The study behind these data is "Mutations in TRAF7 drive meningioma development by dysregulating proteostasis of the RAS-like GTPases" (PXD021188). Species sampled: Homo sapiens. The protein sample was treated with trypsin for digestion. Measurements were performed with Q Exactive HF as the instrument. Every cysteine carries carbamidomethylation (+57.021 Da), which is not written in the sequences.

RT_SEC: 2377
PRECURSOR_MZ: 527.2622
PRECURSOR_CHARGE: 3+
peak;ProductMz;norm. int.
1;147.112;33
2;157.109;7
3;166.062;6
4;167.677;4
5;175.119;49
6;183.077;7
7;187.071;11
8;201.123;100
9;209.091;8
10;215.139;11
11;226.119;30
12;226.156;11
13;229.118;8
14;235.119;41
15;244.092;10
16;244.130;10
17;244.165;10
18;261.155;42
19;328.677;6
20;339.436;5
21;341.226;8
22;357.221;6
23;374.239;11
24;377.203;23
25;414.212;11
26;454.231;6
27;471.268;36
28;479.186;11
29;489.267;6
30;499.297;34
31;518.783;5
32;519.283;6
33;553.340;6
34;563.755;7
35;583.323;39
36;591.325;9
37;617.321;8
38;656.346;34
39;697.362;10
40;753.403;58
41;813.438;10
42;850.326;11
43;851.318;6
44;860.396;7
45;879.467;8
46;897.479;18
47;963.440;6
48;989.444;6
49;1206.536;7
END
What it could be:
- DLKPHEDQQDINK - 99%
Modifications: none | Formula: C66H106N20O25 | Monoisotopic mass: 1578.7638 Da | Mass error: +0.6 ppm | Matched intensity: 33% | Bond coverage: 9 of 12 | Protein match: Erbin (ERBIN, Q96RT1) | Protein positions: 517-529 | Taxon: Homo sapiens | Neutral mass: 1578.765 Da
Interpreted peaks:
- y1, 147.11
- a2, 201.12
- b2, 229.12
- y2-NH3, 244.13
- y2, 261.16
- y3, 374.24
- internal PHED, 479.19
- y4, 489.27
- y9^2+, 563.76
- b5, 591.33
- y5, 617.32
- y7, 860.40
- b8, 963.44
- y8, 989.44
- b10, 1206.54